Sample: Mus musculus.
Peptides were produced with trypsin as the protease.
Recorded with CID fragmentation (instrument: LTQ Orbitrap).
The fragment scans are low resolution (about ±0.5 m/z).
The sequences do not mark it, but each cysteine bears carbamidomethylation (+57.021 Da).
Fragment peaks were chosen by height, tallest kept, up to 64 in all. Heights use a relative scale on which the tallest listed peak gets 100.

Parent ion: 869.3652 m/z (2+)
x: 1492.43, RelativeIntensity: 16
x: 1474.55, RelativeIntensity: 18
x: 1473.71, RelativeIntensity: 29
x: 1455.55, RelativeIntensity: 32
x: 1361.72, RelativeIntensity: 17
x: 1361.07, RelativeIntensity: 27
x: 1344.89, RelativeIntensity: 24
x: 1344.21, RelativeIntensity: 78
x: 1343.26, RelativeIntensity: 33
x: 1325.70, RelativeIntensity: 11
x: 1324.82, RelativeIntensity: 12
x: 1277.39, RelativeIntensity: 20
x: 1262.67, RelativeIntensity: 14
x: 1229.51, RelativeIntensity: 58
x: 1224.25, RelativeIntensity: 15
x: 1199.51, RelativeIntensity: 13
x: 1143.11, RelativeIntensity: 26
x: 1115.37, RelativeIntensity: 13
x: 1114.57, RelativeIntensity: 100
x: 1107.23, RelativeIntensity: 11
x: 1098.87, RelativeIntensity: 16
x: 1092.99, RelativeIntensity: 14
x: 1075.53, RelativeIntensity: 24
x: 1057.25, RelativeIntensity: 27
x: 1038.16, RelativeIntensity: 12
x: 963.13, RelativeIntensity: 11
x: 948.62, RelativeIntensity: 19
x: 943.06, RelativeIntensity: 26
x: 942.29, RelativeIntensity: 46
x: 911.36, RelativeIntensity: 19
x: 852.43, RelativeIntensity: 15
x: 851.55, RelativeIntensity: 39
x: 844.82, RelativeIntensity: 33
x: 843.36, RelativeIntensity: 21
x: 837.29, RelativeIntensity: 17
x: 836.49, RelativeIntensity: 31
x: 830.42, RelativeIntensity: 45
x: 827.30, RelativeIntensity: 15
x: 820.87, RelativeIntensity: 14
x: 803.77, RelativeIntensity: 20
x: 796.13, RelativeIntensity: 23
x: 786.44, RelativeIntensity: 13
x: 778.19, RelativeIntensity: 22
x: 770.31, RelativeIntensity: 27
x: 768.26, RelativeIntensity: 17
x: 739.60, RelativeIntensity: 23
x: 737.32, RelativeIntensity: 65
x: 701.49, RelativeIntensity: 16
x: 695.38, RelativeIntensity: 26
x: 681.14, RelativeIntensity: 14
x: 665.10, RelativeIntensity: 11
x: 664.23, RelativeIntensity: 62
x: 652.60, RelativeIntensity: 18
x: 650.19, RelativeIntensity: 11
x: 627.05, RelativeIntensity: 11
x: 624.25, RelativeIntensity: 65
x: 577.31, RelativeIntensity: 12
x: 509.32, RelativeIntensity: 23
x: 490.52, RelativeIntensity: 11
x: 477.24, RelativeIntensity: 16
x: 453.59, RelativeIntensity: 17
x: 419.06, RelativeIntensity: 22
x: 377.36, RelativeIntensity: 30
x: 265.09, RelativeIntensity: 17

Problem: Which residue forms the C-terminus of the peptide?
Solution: Lysine (K)

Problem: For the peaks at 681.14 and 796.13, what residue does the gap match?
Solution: Gap: 114.99 | Match: aspartate (D) | Residue mass: 115.03

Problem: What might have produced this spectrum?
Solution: TYEDDGDDYSSIMVK, high

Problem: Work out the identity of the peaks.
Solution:
y3+ +MVK 377.36
y5+ +SI 577.31
y6+ +S 664.23
y7+ +Y 827.30
y8+ +D 942.29
y9+ +D 1057.25
y10+ +G 1114.57
y11+ +D 1229.51
y12+ +D 1344.21
y13+ +E 1473.71
y13++ 737.32
b2+ +TY 265.09
b4+ +ED 509.32
b5+ +D 624.25
b6+ +G 681.14
b7+ +D 796.13
b8+ +D 911.36
b13+ 1492.43
b7-H2O+ 778.19
y6+ 13C 665.10
y10+ 13C 1115.37

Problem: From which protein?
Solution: Methionine synthase (Mtr, A6H5Y3), residues 1101 to 1115.

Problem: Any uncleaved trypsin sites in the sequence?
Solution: Zero missed sites.

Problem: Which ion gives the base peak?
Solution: m/z 1114.57 is labelled y10+, which refers to the last 10 residues (GDDYSSIMVK), charge 1+.

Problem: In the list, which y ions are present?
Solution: y3, y5, y6, y7, y8, y9, y10, y11, y12 and y13.